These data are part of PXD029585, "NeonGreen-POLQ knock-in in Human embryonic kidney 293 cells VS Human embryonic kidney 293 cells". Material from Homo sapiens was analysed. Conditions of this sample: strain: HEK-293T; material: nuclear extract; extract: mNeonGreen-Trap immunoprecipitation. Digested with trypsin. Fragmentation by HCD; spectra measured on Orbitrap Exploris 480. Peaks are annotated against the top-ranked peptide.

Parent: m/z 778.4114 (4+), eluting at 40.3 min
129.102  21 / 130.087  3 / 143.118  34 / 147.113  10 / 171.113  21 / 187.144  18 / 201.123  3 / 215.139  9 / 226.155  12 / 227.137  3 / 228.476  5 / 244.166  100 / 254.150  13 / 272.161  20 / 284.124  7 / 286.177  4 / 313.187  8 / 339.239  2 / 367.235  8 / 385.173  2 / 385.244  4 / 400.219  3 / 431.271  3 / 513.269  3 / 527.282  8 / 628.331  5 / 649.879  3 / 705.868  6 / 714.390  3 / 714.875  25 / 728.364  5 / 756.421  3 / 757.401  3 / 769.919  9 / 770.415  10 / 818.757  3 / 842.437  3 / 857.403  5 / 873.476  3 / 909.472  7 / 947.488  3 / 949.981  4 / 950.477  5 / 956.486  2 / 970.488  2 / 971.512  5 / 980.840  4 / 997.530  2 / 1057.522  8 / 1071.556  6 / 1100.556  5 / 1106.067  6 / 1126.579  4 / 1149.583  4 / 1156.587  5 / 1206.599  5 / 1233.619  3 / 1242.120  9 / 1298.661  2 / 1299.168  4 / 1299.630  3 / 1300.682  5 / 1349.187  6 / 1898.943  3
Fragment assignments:
- 147.113: y1 +K
- 244.166: y2 +P
- 527.282: y5 +PAD
- 628.331: y6 +T
- 756.421: y7 +K
- 971.512: y9 +SQ
- 1100.556: y10 +E
- 1300.682: y12 +SL
- 1071.556: y20++
- 757.401: y21+++ +K
- 818.757: y23+++ +PS
- 909.472: y26+++ +ANS
- 980.840: y28+++ +TI
- 171.113: b2 +AV
- 272.161: b3 +T
- 385.244: b4 +I
- 956.486: b28+++
- 129.102: y1-H2O
- 130.087: y1-NH3
- 226.155: y2-H2O
- 227.137: y2-NH3
- 842.437: y16-NH3++
- 970.488: y18-H2O++
- 1126.579: y21-H2O++
- 254.150: b3-H2O
- 367.235: b4-H2O
- 997.530: b20-NH3++
- 1233.619: b24-NH3++
- 143.118: a2
- 187.144: internal TI-CO
- 201.123: internal VT
- 215.139: internal TI
- 284.124: internal PAD
- 286.177: internal TIA
- 313.187: internal PSK
- 385.173: internal TPAD
- 400.219: internal TIAN
Peptide: AVTIANSPSKPSEKDSVVSLESQKTPADPK
ID confidence: 90%
Formula: C133H224N36O49
Error: +0.7 ppm
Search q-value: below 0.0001
Protein match: Serum response factor-binding protein 1 (SRFBP1, Q8NEF9)
Location: 197-226
Species: Homo sapiens
Stretches of unproven order: A1-V2, A5-S7, P8-S9, P11-V18, S19-L20, S22-Q23, P26-D28